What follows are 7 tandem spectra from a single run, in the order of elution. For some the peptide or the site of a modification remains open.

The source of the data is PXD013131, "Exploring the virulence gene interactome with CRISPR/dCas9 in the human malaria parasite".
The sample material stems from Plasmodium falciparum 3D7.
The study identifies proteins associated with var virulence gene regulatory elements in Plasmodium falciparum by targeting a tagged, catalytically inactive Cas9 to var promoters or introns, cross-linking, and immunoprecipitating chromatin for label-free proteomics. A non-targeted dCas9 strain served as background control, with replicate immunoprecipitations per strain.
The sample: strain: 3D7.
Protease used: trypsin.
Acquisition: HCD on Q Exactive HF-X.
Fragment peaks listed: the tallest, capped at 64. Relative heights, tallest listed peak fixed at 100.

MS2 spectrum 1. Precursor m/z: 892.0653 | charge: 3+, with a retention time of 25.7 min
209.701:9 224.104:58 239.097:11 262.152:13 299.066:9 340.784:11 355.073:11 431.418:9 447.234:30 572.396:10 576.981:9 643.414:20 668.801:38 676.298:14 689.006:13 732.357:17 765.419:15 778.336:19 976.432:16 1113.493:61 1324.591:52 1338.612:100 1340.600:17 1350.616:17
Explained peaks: no ion series assigned
Top candidate: none found

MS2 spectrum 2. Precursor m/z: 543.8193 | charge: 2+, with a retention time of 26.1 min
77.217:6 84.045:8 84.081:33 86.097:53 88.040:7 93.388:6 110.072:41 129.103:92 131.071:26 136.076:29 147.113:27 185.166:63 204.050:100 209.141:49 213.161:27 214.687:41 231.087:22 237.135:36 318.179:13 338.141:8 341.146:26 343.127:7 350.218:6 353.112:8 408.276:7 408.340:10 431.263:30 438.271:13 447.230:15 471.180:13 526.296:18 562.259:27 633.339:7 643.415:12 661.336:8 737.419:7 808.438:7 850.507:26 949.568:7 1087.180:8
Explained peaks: 147.113 is y1, 438.271 is y3, 737.419 is y6, 850.507 is y7, 949.568 is y8, 237.135 is b2, 350.218 is b3, 129.103 is y1-H2O, 209.141 is a2, 84.081 is Imm-K-NH3, 86.097 is Imm-L/I, 88.040 is Imm-D, 110.072 is Imm-H, 136.076 is Imm-Y
Top candidate: HVILADYKK
Estimated probability: 0.85
Close rivals: none close
PTMs: none
Matched intensity: 45%
Cleavages seen: 5 of 8
Source protein: Acyl-CoA synthetase (PF3D7_1238800, Q8I535)
Residues the ladder does not order: L4-D6, Y7-K8

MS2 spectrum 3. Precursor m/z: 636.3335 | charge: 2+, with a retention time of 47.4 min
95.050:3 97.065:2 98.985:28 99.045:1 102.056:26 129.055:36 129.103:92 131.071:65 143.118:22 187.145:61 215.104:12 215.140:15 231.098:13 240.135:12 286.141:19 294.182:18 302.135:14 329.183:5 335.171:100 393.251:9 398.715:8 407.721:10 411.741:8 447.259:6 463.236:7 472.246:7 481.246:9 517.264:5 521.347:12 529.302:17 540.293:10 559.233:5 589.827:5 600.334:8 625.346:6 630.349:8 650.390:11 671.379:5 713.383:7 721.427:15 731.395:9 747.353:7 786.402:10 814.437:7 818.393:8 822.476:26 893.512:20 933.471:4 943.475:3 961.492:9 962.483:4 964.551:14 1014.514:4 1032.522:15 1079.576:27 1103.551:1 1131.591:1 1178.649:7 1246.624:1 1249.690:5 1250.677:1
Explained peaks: no ion series assigned
Top candidate: not identified

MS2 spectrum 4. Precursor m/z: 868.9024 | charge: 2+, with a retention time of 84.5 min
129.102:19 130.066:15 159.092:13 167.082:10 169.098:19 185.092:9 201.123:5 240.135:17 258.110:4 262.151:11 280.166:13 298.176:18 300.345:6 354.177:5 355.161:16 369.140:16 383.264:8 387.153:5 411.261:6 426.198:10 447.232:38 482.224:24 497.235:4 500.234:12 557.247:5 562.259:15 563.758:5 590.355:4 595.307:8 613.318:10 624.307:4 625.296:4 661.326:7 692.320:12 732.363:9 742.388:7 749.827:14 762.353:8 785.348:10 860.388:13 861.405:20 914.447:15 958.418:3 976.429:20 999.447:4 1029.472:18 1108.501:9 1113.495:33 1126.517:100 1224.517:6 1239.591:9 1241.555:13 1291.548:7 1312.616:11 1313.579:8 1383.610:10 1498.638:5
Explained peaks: no ion series assigned
Top candidate: unassigned

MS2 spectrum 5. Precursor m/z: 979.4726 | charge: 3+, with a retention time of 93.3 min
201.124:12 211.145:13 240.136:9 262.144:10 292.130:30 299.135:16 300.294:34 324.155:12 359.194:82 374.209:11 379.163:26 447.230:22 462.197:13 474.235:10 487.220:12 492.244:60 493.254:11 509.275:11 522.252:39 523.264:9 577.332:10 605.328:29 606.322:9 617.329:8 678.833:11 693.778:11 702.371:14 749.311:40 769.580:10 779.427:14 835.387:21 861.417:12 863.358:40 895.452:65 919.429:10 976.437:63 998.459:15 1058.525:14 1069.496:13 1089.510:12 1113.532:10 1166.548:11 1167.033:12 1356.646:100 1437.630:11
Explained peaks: 262.144 is y2, 359.194 is y3, 522.252 is y4, 895.452 is y7, 1058.525 is y8, 1356.646 is y11, 678.833 is y11^2, 1069.496 is y17^2, 1166.548 is y19^2, 201.124 is b2, 492.244 is b4, 605.328 is b5, 702.371 is b6, 474.235 is b4-H2O, 577.332 is a5, 211.145 is int. LP, 292.130 is int. YQ, 299.135 is int. PSN, 324.155 is int. PPE, 374.209 is int. YPL, 379.163 is int. SYQ, 462.197 is int. PSNY, 487.220 is int. PPEY, 749.311 is int. PPEYFD
Top candidate: ISYQLPPEYFDNLPSNYPLYYPDK
Estimated probability: 0.90
Close rivals: none close
PTMs: none
Matched intensity: 65%
Cleavages seen: 11 of 23
Source protein: Signal peptidase complex subunit 3 (PF3D7_0904400, Q8I3A5)
Residues the ladder does not order: I1-S2, Y3-Q4, E8-L13, P14-N16, P18-Y20, D23-K24

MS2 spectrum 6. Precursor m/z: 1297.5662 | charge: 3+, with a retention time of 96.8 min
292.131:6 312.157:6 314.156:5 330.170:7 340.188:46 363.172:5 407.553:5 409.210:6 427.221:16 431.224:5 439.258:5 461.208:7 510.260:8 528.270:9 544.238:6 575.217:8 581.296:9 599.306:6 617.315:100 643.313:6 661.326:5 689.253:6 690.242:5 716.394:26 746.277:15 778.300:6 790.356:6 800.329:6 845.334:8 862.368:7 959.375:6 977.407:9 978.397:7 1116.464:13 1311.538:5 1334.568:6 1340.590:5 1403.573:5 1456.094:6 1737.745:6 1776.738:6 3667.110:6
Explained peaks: no ion series assigned
Top candidate: none found

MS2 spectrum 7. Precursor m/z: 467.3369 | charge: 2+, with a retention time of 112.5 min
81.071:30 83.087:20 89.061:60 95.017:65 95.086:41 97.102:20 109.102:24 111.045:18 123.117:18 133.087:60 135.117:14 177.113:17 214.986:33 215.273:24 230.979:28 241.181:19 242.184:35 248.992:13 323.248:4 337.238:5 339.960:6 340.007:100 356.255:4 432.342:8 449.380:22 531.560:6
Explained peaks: no ion series assigned
Top candidate: unidentified